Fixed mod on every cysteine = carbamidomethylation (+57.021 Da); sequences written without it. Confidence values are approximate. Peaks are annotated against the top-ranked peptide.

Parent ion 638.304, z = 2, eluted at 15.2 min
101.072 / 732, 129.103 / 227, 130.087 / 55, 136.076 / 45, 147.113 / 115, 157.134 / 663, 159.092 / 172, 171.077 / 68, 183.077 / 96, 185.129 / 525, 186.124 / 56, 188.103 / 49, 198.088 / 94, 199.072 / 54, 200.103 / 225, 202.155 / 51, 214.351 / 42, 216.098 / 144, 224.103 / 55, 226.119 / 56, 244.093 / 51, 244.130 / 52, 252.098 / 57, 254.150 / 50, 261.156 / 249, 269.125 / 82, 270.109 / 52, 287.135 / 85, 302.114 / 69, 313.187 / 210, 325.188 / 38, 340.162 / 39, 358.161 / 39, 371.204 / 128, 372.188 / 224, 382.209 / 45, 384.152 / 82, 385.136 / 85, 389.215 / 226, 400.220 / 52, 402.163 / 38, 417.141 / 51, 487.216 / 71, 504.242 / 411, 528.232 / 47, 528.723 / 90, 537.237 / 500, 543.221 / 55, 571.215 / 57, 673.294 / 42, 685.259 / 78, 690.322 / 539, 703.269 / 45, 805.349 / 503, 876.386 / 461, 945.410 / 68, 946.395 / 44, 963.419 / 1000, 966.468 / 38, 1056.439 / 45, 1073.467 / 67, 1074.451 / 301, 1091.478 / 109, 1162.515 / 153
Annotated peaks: y1 +K = 147.113 | y2 +N = 261.156 | y3 +Q = 389.215 | y4 +D = 504.242 | y5 +W = 690.322 | y6 +D = 805.349 | y7 +A = 876.386 | y8 +S = 963.419 | y9 +Q = 1091.478 | y10 +A = 1162.515 | b2 +LA = 185.129 | b3 +Q = 313.187 | b4 +S = 400.220 | y1-H2O = 129.103 | y1-NH3 = 130.087 | y2-NH3 = 244.130 | y3-H2O = 371.204 | y3-NH3 = 372.188 | y4-NH3 = 487.216 | y5-NH3 = 673.294 | y8-H2O = 945.410 | y8-NH3 = 946.395 | y9-H2O = 1073.467 | y9-NH3 = 1074.451 | y9-H2O^2+ = 537.237 | b4-H2O = 382.209 | a2 = 157.134 | internal QS-CO = 188.103 | internal QS-H2O = 198.088 | internal AQ = 200.103 | internal QS = 216.098 | internal DQ = 244.093 | internal AQS-H2O = 269.125 | internal AQS = 287.135 | internal DW = 302.114 | internal QSAD = 402.163 | internal DWD = 417.141 | imm(Q) = 101.072 | imm(W) = 159.092
Peptide matches:
  LAQSADWDQNK, 0.99
Calculated mass: 1274.5891 Da; Backbone bonds with an ion: 10 of 10; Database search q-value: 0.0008; Taxon: Legionella pneumophila; Order not shown by the fragments: none

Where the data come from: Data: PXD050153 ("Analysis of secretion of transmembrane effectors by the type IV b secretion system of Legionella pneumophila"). The sample was sourced from Legionella pneumophila. Proteins were digested with trypsin. The spectra come from Q Exactive, and fragmentation was by HCD.